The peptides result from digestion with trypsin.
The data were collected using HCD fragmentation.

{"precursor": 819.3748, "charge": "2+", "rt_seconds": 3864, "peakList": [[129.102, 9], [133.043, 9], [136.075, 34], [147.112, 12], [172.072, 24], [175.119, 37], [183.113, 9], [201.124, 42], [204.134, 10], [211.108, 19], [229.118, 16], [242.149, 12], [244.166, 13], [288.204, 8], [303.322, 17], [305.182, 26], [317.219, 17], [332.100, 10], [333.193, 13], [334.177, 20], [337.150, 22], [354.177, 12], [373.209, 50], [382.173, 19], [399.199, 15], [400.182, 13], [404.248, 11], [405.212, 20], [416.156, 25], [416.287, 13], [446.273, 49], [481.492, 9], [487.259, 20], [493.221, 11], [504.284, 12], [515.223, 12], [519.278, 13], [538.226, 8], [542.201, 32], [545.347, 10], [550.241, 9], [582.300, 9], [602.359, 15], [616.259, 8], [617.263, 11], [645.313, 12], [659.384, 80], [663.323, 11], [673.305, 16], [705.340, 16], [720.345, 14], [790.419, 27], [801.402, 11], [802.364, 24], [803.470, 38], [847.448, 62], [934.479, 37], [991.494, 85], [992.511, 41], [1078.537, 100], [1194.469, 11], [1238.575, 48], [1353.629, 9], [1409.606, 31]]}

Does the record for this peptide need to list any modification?
Yes, carbamidomethylation on C5.

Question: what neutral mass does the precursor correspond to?
Using (m/z − 1.00728) × 2, the mass is 1636.735 Da.

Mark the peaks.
{"175.12": "y1 +R", "288.20": "y2 +L", "446.27": "y4 +SA", "545.35": "y5 +V", "602.36": "y6 +G", "659.38": "y7 +G", "790.42": "y8 +M", "847.45": "y9 +G", "934.48": "y10 +S", "991.49": "y11 +G", "1078.54": "y12 +S", "1238.58": "y13 +C(+57.02)", "1409.61": "y15 +GN", "229.12": "b2 +EV", "400.18": "b4 +GN", "211.11": "b2-H2O", "382.17": "b4-H2O", "542.20": "b5-H2O", "201.12": "a2", "172.07": "int. GN", "332.10": "int. GNC(+57.02)", "133.04": "C(cam) immonium"}

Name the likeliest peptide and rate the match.
EVGNC(+57.02)SGSGMGGVSALR
Estimated probability: 0.99

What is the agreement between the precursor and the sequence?
The mass error is +3.2 ppm, as the calculated m/z is 819.3721.

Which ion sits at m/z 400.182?
m/z 400.182 is assigned as b4, that is, the first 4 residues (EVGN), charge 1+.